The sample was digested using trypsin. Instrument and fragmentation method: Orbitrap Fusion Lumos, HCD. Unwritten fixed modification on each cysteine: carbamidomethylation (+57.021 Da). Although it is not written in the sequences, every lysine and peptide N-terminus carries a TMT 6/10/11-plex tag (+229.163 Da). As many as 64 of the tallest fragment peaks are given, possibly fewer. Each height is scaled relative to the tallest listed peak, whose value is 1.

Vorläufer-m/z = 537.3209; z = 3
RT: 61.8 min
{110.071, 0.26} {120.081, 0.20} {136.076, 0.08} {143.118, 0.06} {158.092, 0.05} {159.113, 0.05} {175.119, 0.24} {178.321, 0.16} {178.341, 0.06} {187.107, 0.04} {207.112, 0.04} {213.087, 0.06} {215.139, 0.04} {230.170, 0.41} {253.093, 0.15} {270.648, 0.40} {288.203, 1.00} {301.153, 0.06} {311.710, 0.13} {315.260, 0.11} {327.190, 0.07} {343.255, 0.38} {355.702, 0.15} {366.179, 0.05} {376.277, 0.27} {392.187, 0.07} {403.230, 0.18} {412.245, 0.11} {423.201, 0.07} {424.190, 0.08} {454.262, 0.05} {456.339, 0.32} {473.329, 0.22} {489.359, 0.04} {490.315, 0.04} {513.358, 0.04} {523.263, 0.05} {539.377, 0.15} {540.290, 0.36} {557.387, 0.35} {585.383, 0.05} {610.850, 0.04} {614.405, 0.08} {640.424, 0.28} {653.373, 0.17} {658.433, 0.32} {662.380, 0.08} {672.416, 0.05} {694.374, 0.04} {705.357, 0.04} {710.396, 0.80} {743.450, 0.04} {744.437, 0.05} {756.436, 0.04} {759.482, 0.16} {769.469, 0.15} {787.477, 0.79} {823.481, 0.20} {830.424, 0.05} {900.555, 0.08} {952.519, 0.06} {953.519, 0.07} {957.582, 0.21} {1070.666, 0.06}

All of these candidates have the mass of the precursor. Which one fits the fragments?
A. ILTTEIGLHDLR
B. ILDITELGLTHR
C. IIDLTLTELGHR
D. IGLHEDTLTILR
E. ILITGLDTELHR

A, sequence ILTTEIGLHDLR. Matched ions (b and y): 20 for A, 4 for B, 3 for C, 4 for D and 3 for E.

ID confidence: 0.99
Fragment ions: immonium H 110.071, y1-NH3 158.092, y1 175.119, LT internal 215.139, whole tag 230.170, HD internal 253.093, y4 2+ 270.648, y2 288.203, a1 315.260, y5 2+ 327.190, b1 343.255, y6 2+ 355.702, LHD internal 366.179, y3 403.230, y7 2+ 412.245, GLHD internal 423.201, b2 456.339, y4-NH3 523.263, b3-H2O 539.377, y4 540.290, b3 557.387, b4-H2O 640.424, y5 653.373, b4 658.433, y6 710.396, a5 759.482, b5-H2O 769.469, b5 787.477, y7 823.481, b6 900.555, y8 952.519, y8 isotope 953.519, b7 957.582, b8 1070.666